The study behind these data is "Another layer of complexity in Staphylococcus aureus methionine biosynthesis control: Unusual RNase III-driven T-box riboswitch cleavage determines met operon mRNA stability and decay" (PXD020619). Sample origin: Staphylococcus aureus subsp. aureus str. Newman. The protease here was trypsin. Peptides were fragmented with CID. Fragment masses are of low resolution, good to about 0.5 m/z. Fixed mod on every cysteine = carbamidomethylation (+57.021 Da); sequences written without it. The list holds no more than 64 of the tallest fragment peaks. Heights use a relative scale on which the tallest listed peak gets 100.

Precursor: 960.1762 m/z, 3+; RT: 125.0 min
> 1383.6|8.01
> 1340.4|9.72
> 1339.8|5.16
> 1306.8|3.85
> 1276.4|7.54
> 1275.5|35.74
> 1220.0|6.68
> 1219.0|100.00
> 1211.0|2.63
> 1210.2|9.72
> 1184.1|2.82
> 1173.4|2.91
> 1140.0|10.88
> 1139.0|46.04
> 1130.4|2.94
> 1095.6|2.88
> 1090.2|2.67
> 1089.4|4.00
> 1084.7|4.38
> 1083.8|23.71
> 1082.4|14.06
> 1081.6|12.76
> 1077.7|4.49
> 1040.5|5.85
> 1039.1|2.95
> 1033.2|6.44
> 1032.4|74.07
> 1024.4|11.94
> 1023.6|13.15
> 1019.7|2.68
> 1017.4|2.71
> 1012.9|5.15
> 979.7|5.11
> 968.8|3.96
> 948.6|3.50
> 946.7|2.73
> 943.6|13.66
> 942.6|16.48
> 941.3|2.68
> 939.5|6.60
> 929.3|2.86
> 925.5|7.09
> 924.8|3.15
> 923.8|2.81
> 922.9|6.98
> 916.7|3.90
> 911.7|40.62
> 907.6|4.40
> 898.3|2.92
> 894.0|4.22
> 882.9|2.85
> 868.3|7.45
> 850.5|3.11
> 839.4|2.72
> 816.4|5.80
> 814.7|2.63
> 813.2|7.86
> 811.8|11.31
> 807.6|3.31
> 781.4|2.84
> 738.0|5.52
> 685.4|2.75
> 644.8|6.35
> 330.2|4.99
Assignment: ISELCNVQISIFSVGPDR[Label:13C(6)15N(4)]EQTNLLK[Label:13C(6)15N(2)] (very high, 99%)
Modified residues: a heavy SILAC label on R18 and a heavy SILAC label on K25 | Molecular formula: C112[13C]12H206N28[15N]6O41S | Theoretical neutral mass: 2877.5025 Da | Intensity explained: 54% | Cleavages seen: 10 of 24 | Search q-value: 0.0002 | Source protein: Adenylosuccinate synthetase (purA, P65884) | Protein positions: 400-424 | Residues the ladder does not order: Q8-I9, S10-I11, F12-D17, R18-K25
Fragment ions:
330.2 b3
811.8 y14²⁺
816.4 b7
911.7 y16²⁺
1019.7 y8
1032.4 y18²⁺
1040.5 b9-NH3
1081.6 y19²⁺
1139.0 y20²⁺
1219.0 y21²⁺
1275.5 y22²⁺
1339.8 y23²⁺
1383.6 y24²⁺